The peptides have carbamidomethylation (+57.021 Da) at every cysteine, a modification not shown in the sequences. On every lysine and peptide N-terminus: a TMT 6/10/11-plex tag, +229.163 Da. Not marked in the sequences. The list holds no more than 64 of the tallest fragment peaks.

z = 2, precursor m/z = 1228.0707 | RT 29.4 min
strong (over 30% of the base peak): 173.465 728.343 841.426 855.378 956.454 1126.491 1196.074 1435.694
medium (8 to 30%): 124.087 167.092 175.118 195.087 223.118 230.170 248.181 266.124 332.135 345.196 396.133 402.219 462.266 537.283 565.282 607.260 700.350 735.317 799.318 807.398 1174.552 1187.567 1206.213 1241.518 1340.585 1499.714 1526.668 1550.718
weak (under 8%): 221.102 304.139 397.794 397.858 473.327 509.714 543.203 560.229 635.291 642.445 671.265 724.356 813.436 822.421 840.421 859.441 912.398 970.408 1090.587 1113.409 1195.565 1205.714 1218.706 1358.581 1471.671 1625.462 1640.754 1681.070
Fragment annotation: 175.118 is y1 +R, 462.266 is y4 +VTS, 724.356 is y6 +FD, 345.196 is b1 +D, 402.219 is b2 +G, 565.282 is b3 +Y, 728.343 is b4 +Y, 841.426 is b5 +I, 956.454 is b6 +N[+0.9840], 1358.581 is b10, 1471.671 is b11 +I, 807.398 is y7-CH4SO, 1090.587 is y10-CH4SO, 1435.694 is y13-CH4SO, 1550.718 is y14-CH4SO, 1340.585 is b10-H2O, 537.283 is a3, 700.350 is a4, 813.436 is a5, 1196.074 is prec-CH4SO^2, 230.170 is tag ion
Likeliest peptide: DGYYIN[+0.9840]GQCGIIM[+15.9949]FDVTSR - 99%
Mods: deamidation on N6 and oxidation on M13 | Elemental formula: C104[13C]4H164N25[15N]O35S2 | Theoretical neutral mass: 2454.1398 Da | Protein match: GTP-binding nuclear protein (CTHT_0053970, G0SBL1) | Residues: 77-95 | Protein's organism: Chaetomium thermophilum | Observed mass: 2454.127 Da

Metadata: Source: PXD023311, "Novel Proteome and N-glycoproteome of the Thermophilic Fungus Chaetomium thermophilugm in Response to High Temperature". Organism of origin: Thermochaetoides thermophila. Recorded for this sample: strain: CGMCC 3.17990; material: mycelium; medium: CCM medium; time: 3 days growth; temperature: 30, 50 and 55 °C mixed in one TMT set; fraction: 16. Digest: trypsin. Fragmentation was carried out by HCD, with Q Exactive Plus as the instrument.